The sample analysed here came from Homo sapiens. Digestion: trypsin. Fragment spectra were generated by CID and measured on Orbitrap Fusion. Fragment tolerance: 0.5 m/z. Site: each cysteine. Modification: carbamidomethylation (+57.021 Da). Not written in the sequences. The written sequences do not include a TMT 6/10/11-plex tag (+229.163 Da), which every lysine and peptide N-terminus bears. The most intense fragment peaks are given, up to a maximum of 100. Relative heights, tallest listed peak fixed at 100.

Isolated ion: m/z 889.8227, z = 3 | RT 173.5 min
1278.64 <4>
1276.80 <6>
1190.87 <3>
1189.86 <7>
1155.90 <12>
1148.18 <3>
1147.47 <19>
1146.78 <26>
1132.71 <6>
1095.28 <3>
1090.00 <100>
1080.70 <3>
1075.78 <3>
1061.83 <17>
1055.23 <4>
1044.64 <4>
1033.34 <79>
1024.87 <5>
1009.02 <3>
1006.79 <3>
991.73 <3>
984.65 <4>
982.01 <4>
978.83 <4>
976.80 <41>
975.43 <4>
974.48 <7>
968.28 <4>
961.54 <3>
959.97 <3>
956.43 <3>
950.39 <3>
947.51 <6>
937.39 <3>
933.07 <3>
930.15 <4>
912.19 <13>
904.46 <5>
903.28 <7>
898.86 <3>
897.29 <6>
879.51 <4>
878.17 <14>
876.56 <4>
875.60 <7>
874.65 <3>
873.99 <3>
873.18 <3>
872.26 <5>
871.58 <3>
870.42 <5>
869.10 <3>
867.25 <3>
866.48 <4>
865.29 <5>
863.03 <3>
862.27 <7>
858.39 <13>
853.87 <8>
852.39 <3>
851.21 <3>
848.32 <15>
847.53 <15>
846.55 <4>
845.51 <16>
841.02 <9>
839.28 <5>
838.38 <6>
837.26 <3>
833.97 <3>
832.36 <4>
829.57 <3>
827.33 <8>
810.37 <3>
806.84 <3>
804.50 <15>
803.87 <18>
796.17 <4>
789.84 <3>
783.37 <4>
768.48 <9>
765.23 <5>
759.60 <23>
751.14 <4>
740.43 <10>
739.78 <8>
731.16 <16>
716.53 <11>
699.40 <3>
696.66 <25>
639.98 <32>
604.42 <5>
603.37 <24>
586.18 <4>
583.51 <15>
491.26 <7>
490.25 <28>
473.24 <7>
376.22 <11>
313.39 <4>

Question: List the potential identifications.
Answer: NFHVFYQLLSGASEELLNK 99%

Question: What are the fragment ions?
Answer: y1 376.22, y2 490.25, b7++ 583.51, y3 603.37, y3 isotope 604.42, b8++ 639.98, b9++ 696.66, y4 716.53, b10-H2O++ 731.16, b11-H2O++ 759.60, b11++ 768.48, b12++ 803.87, y5 845.51, y5 isotope 846.55, b13++ 847.53, b14++ 912.19, y6 974.48, y6 isotope 975.43, b15++ 976.80, b16++ 1033.34, b17++ 1090.00, y8 1132.71, b18++ 1146.78, b7-H2O 1147.47, b8 1278.64

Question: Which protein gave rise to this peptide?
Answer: Unconventional myosin-Ib (MYO1B, O43795), residues 204 to 222.

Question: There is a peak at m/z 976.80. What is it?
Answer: That peak, m/z 976.80, is b15++: the first 15 residues (NFHVFYQLLSGASEE), charge 2+.

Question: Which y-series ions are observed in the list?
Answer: y1, y2, y3, y4, y5, y6 and y8.

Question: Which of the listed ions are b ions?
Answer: b7, b8, b9, b11, b12, b13, b14, b15, b16, b17 and b18.